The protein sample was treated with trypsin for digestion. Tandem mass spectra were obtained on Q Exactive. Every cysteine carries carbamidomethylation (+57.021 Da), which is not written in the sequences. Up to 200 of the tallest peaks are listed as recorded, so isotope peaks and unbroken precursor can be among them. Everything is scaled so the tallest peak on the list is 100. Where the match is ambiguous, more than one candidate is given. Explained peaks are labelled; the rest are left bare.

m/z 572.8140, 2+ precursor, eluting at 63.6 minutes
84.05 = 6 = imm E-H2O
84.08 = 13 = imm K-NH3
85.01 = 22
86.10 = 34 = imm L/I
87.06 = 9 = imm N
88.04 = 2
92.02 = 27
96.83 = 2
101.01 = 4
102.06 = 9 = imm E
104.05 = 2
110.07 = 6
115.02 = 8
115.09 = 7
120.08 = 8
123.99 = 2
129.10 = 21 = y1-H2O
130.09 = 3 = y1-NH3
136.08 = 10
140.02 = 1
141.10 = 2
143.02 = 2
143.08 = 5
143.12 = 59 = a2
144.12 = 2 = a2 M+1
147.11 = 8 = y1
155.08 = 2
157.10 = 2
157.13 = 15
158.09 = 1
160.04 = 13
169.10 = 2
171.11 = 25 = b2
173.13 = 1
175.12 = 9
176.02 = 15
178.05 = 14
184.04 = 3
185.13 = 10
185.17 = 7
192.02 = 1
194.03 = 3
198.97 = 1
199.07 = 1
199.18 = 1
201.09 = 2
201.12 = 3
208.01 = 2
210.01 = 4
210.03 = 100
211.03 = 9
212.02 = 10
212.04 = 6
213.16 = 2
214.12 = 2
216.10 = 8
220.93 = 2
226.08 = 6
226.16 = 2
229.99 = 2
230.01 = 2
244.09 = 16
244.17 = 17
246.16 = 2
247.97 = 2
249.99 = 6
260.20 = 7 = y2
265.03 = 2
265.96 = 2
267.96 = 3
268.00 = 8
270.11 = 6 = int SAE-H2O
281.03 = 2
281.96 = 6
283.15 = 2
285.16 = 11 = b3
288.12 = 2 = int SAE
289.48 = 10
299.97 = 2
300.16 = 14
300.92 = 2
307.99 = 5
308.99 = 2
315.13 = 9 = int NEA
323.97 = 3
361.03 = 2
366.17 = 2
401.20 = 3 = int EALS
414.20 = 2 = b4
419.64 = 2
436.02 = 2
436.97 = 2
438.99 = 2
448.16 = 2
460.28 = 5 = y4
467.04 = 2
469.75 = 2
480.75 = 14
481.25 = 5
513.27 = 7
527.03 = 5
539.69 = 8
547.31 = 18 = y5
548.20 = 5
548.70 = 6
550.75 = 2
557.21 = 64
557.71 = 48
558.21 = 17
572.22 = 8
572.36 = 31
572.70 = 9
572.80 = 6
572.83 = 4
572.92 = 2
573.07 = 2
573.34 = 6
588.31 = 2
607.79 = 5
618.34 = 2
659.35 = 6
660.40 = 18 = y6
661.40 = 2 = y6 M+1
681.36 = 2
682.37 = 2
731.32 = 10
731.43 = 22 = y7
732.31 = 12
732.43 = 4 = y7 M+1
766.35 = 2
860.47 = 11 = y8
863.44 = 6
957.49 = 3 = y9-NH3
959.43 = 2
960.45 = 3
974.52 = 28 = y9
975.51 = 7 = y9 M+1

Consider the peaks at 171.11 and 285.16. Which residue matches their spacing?
Delta = 114.05; match: asparagine (N) (residue mass 114.04).

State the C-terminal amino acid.
Lysine, symbol K.

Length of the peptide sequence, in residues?
Number of residues: 11.

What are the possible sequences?
AVNEALSAELK
P(correct): 0.99
Lower-ranked matches: none in contention

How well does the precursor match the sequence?
The m/z calculates to 572.8141, so the error is -0.1 ppm.

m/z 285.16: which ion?
The peak at m/z 285.16 is the ion b3, which here means the first 3 residues (AVN), charge 1+.

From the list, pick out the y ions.
y1, y2, y4, y5, y6, y7, y8 and y9.